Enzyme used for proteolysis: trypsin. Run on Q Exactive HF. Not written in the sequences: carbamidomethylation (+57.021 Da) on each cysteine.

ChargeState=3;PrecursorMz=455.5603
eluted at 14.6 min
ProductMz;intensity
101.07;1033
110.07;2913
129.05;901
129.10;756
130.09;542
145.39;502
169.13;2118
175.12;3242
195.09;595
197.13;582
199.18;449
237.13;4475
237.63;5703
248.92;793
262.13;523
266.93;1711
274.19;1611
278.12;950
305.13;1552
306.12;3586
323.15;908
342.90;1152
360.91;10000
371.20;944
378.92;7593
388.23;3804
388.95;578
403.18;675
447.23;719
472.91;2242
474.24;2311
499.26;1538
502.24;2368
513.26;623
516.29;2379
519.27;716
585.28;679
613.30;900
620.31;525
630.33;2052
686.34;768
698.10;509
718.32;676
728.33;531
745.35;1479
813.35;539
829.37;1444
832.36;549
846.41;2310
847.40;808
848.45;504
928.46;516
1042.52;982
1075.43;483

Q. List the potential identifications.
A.
1. QGHPVTDNQNVR: 0.99

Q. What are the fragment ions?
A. 101.07: a1, 110.07: imm. H, 169.13: internal PV-CO, 175.12: y1, 195.09: internal GH, 197.13: internal PV, 274.19: y2, 305.13: b3-H2O, 306.12: b3-NH3, 323.15: b3, 371.20: y3-NH3, 388.23: y3, 403.18: b4-NH3, 499.26: y4-NH3, 502.24: b5-NH3, 513.26: y9-NH3(2+), 516.29: y4, 519.27: b5, 613.30: y5-NH3, 620.31: b6, 630.33: y5, 718.32: b7-NH3, 728.33: y6-NH3, 745.35: y6, 829.37: y7-NH3, 832.36: b8-NH3, 846.41: y7, 928.46: y8-NH3, 1042.52: y9

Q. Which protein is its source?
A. Catalase (BATR1942_17275, A0ABM5M2Q5), residues 39 to 50.

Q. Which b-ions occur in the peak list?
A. b3, b5 and b6.

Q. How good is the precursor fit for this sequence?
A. The calculated m/z is 455.5604, so the error is -0.1 ppm.

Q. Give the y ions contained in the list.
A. y1, y2, y3, y4, y5, y6, y7 and y9.